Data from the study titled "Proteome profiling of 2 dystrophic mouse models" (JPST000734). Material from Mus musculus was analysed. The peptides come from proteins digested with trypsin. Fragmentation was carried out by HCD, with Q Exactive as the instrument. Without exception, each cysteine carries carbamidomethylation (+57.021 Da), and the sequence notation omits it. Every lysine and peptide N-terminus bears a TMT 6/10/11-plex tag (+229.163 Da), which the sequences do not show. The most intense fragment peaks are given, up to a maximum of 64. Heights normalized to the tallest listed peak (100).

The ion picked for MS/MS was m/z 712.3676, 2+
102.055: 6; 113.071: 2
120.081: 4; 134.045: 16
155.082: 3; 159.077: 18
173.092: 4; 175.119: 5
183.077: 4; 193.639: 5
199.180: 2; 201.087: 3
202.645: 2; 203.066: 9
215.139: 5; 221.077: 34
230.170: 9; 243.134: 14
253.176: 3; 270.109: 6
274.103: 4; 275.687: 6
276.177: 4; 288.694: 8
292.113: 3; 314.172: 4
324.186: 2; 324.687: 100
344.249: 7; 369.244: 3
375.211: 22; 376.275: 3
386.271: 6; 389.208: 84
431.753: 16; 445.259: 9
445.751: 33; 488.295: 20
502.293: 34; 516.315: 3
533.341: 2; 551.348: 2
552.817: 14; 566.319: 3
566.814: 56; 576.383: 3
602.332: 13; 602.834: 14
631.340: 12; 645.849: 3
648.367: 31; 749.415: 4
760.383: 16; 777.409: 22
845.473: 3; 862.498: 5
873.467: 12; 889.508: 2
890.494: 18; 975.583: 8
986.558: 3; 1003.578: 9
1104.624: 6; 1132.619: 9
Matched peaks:
134.045 y(1)
221.077 y(2)
292.113 y(3)
386.271 b(1)
533.341 b(2)
648.367 b(3)
777.409 b(4)
890.494 b(5)
445.751 b(5)^2+
1003.578 b(6)
502.293 b(6)^2+
1132.619 b(7)
566.814 b(7)^2+
602.332 b(8)^2+
645.849 b(9)^2+
203.066 y(2)-H2O
274.103 y(3)-H2O
516.315 b(2)-NH3
631.340 b(3)-NH3
760.383 b(4)-NH3
873.467 b(5)-NH3
986.558 b(6)-NH3
749.415 a(4)
862.498 a(5)
975.583 a(6)
1104.624 a(7)
159.077 int. AS
173.092 int. EA-CO
183.077 int. EA-H2O
201.087 int. EA
215.139 int. EI-CO
243.134 int. EI
314.172 int. LEA
102.055 Imm-E
120.081 Imm-F
230.170 tag ion
602.834 b(8)^2+ M+1
Possible peptides:
- RFDEILEASD, probability 99%
Mods: only the fixed ones
Chemical formula: C59[13C]4H99N14[15N]O22
Precursor mass error: +0.9 ppm
Intensity explained: 57%
Bond coverage: 9 of 9
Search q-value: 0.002
Source protein: Pyruvate kinase PKM (Pkm, P52480)
Position in protein: 279-288
Protein's organism: Mus musculus
Neutral mass: 1422.721 Da
Specificity: one end was not made by the enzyme